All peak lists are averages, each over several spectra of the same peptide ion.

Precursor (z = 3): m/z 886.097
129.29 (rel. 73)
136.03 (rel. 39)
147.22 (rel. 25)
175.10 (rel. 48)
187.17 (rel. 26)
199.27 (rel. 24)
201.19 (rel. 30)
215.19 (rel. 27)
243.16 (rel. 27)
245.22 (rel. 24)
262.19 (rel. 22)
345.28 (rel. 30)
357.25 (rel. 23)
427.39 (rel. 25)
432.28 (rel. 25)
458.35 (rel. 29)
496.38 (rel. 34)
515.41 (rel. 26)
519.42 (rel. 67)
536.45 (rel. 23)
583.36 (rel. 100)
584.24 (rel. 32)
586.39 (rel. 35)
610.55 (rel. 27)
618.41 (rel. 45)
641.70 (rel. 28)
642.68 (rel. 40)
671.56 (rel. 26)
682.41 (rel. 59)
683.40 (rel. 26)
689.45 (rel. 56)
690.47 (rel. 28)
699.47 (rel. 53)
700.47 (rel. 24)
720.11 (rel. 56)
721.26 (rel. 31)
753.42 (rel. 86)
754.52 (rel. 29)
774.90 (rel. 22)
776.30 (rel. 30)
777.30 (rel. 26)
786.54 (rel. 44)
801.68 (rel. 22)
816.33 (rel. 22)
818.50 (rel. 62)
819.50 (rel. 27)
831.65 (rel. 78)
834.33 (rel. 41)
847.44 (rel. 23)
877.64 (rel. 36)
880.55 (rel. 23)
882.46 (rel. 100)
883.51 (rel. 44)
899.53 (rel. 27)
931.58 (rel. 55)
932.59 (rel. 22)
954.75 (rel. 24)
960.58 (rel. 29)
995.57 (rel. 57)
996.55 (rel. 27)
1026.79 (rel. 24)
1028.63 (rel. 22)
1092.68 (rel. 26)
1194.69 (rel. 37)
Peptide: KIDSAALSLQEEDNFLEAVSSM[+15.9949]SR
P(correct): 0.99
Mods: oxidation on M22
Formula: C111H182N30O43S
Explained intensity: 44%
Bond coverage: 14 of 23
Ions assigned:
129.29 (rel. 73) [unassigned]
136.03 (rel. 39) [unassigned]
147.22 (rel. 25) [unassigned]
175.10 (rel. 48) [y1]
187.17 (rel. 26) [unassigned]
199.27 (rel. 24) [unassigned]
201.19 (rel. 30) [unassigned]
215.19 (rel. 27) [unassigned]
243.16 (rel. 27) [unassigned]
245.22 (rel. 24) [y2-17]
262.19 (rel. 22) [y2]
345.28 (rel. 30) [unassigned]
357.25 (rel. 23) [b3]
427.39 (rel. 25) [unassigned]
432.28 (rel. 25) [unassigned]
458.35 (rel. 29) [unassigned]
496.38 (rel. 34) [y4]
515.41 (rel. 26) [b5]
519.42 (rel. 67) [unassigned]
536.45 (rel. 23) [unassigned]
583.36 (rel. 100) [y5]
584.24 (rel. 32) [y5 isotope]
586.39 (rel. 35) [b6]
610.55 (rel. 27) [unassigned]
618.41 (rel. 45) [unassigned]
641.70 (rel. 28) [unassigned]
642.68 (rel. 40) [unassigned]
671.56 (rel. 26) [unassigned]
682.41 (rel. 59) [y6]
683.40 (rel. 26) [y6 isotope]
689.45 (rel. 56) [unassigned]
690.47 (rel. 28) [unassigned]
699.47 (rel. 53) [b7]
700.47 (rel. 24) [b7 isotope]
720.11 (rel. 56) [unassigned]
721.26 (rel. 31) [unassigned]
753.42 (rel. 86) [y7]
754.52 (rel. 29) [y7 isotope]
774.90 (rel. 22) [unassigned]
776.30 (rel. 30) [unassigned]
777.30 (rel. 26) [unassigned]
786.54 (rel. 44) [b8]
801.68 (rel. 22) [unassigned]
816.33 (rel. 22) [unassigned]
818.50 (rel. 62) [unassigned]
819.50 (rel. 27) [unassigned]
831.65 (rel. 78) [b15^2+]
834.33 (rel. 41) [unassigned]
847.44 (rel. 23) [unassigned]
877.64 (rel. 36) [unassigned]
880.55 (rel. 23) [precursor-18^3+]
882.46 (rel. 100) [y8]
883.51 (rel. 44) [y8 isotope]
899.53 (rel. 27) [b9]
931.58 (rel. 55) [unassigned]
932.59 (rel. 22) [unassigned]
954.75 (rel. 24) [unassigned]
960.58 (rel. 29) [unassigned]
995.57 (rel. 57) [y9]
996.55 (rel. 27) [y9 isotope]
1026.79 (rel. 24) [unassigned]
1028.63 (rel. 22) [b19-18^2+]
1092.68 (rel. 26) [unassigned]
1194.69 (rel. 37) [unassigned]

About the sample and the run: The sample derives from Zea mays. Ion dissociation was performed by HCD. MS2 resolution: low (0.5 m/z tolerance).